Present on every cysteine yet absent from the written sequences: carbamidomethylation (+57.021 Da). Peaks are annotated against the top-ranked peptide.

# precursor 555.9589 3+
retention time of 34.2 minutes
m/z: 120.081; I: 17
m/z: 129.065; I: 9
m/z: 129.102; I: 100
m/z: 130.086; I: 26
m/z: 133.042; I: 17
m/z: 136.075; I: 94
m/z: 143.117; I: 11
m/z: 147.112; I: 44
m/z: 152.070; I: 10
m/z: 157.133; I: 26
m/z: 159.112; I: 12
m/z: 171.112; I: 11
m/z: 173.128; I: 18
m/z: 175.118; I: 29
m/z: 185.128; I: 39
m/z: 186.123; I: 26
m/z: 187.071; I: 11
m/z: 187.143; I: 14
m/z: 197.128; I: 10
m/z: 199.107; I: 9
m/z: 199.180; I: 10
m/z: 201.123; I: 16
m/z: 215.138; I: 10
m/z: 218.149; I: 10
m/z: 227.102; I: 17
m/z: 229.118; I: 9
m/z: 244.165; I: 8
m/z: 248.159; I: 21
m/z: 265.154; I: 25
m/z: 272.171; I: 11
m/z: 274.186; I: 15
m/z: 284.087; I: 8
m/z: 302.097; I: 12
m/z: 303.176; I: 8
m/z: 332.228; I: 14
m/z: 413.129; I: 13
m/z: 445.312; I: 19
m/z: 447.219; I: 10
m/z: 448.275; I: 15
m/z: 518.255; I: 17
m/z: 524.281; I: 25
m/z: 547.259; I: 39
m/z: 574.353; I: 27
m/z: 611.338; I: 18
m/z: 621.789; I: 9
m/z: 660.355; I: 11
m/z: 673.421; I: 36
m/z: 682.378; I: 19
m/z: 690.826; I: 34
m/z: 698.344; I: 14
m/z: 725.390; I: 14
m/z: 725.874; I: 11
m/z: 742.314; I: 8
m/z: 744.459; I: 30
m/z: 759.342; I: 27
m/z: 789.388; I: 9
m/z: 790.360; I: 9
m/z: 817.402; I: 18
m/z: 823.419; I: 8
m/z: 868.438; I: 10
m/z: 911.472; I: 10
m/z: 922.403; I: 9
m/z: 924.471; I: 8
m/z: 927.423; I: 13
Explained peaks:
y1+	147.112
y3+	332.228
y4+	445.312
y5+	574.353
y6+	673.421
y7+	744.459
b6+	759.342
b7+	922.403
y1-H2O+	129.102
y1-NH3+	130.086
b6-NH3+	742.314
imm C(cam)	133.042
imm Y	136.075
Top hit: KIENCNYAVELGKK - very high
Modified residues: only the fixed ones
Monoisotopic mass: 1664.8556 Da
Explained intensity: 37%
Bonds covered: 7 of 13
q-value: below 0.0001
From protein: Plastin-3 (LOC115568982, A0A671WPF7)
Position in protein: 441-454
Taxon: Sparus aurata
Neutral mass: 1664.855 Da
Order taken from the database: K1-N6, G12-K13

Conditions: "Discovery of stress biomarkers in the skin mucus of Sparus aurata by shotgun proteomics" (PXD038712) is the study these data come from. The biological source of the sample is Sparus aurata. Recorded for this sample: material: skin mucus; treatment: hypoxia. Protein cleavage by trypsin. Acquired on Q Exactive.